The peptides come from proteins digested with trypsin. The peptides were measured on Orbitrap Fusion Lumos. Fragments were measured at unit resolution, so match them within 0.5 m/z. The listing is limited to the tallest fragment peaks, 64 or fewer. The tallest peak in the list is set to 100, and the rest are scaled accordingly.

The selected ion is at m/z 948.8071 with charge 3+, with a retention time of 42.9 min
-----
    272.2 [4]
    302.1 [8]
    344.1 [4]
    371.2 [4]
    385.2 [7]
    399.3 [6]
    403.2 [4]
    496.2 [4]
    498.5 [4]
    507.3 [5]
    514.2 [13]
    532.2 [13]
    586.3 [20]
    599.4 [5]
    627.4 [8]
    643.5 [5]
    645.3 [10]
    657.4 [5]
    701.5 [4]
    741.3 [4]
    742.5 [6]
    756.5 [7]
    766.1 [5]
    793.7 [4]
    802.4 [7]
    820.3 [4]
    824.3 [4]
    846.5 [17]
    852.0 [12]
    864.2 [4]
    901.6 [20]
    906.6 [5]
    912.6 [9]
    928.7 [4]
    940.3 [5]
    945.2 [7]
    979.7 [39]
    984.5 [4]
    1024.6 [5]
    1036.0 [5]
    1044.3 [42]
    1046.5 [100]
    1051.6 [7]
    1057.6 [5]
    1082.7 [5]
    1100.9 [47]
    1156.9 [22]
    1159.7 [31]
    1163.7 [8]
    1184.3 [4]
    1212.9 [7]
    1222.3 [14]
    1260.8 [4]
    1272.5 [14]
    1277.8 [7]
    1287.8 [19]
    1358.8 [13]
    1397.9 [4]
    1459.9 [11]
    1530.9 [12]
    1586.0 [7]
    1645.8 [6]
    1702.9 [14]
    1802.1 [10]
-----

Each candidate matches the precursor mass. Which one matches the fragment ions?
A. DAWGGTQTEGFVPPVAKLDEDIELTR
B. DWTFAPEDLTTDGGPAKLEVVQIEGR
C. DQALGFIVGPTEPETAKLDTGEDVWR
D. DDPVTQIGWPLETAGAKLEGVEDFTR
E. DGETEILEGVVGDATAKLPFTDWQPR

Chosen: E (DGETEILEGVVGDATAKLPFTDWQPR).

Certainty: 0.99
Peaks accounted for: {"272.2": "y2", "586.3": "y4", "701.5": "y5", "802.4": "y6", "1046.5": "y8", "1159.7": "y9", "1287.8": "y10", "1358.8": "y11", "1459.9": "y12", "1530.9": "y13", "766.1": "y13++", "1645.8": "y14", "1702.9": "y15", "852.0": "y15++", "1802.1": "y16", "901.6": "y16++", "979.7": "y18++", "1044.3": "y19++", "1100.9": "y20++", "1156.9": "y21++", "1272.5": "y23++", "302.1": "b3", "403.2": "b4", "532.2": "b5", "645.3": "b6", "1212.9": "y22-H2O++", "385.2": "b4-H2O", "514.2": "b5-H2O", "627.4": "b6-H2O"}